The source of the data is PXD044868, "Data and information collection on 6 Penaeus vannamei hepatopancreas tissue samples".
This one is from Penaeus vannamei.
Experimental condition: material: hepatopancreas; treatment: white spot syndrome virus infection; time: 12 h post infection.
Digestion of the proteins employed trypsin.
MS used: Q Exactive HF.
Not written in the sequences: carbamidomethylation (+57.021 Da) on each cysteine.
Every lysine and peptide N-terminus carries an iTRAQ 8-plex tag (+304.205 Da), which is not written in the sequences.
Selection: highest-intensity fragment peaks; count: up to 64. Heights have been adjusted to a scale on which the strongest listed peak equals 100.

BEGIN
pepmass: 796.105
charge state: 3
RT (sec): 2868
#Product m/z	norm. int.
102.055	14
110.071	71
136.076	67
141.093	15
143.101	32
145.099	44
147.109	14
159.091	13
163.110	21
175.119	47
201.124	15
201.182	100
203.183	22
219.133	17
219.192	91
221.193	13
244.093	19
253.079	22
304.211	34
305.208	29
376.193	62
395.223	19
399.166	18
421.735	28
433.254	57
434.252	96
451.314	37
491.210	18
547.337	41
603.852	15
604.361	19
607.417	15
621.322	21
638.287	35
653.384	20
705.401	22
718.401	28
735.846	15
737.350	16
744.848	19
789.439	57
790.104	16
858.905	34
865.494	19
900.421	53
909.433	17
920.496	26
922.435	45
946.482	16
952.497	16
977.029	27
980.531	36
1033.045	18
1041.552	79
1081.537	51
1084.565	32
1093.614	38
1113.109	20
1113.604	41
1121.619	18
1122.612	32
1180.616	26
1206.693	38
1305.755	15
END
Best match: ELGNAYEVLIDEEKR, 0.99
Formula: C91[13C]14H172N26[15N]2O34
Explained intensity: 40%
Backbone bonds with an ion: 13 of 14
Taxon: Penaeus vannamei
Residues whose order the peaks leave open: none
Peak annotations: 102.055 immonium E; 136.076 immonium Y; 175.119 y1; 304.211 y2 2+; 433.254 y4 2+; 434.252 b1; 547.337 b2; 603.852 y7 2+; 604.361 b3; 607.417 y2; 653.384 y8 2+; 718.401 b4; 789.439 b5; 790.104 precursor-H2O 3+; 865.494 y4; 920.496 y13 2+; 952.497 b6; 977.029 y14 2+; 980.531 y5; 1081.537 b7; 1093.614 y6; 1180.616 b8; 1206.693 y7; 1305.755 y8